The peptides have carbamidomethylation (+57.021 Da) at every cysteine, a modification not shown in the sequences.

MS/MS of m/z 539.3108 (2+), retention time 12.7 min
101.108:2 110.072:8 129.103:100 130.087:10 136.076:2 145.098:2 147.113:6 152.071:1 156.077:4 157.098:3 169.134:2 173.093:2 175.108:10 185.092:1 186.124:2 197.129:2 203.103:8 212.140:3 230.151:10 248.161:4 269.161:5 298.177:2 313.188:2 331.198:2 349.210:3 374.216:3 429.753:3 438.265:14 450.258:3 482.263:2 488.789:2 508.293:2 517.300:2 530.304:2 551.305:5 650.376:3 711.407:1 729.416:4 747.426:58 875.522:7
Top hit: TTKPVTTTTK
ID confidence: 99%
Other possibilities: none found
Modifications: none; Theoretical neutral mass: 1076.6077 Da; Mass error: -0.6 ppm; Source protein: Collagen alpha-3(VI) chain (COL6A3, P12111); Measured neutral mass: 1076.607 Da
Peak assignments:
101.108 2 imm(K)
110.072 8 ?
129.103 100 y1-H2O
130.087 10 y1-NH3
136.076 2 ?
145.098 2 ?
147.113 6 y1
152.071 1 ?
156.077 4 ?
157.098 3 ?
169.134 2 PV-CO internal
173.093 2 ?
175.108 10 a2
185.092 1 b2-H2O
186.124 2 ?
197.129 2 PV internal
203.103 8 b2
212.140 3 ?
230.151 10 y2-H2O
248.161 4 y2
269.161 5 ?
298.177 2 PVT internal
313.188 2 b3-H2O
331.198 2 b3
349.210 3 y3
374.216 3 y7^2
429.753 3 y8-NH3^2
438.265 14 y8^2
450.258 3 y4
482.263 2 ?
488.789 2 y9^2
508.293 2 ?
517.300 2 ?
530.304 2 prec-H2O^2
551.305 5 y5
650.376 3 y6
711.407 1 b7-H2O
729.416 4 b7
747.426 58 y7
875.522 7 y8

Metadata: The specimen is from Homo sapiens. The sample: material: cells; extract: HLA class I bound peptides (immunoprecipitation); method: Q Exactive. Tandem mass spectra were obtained by HCD.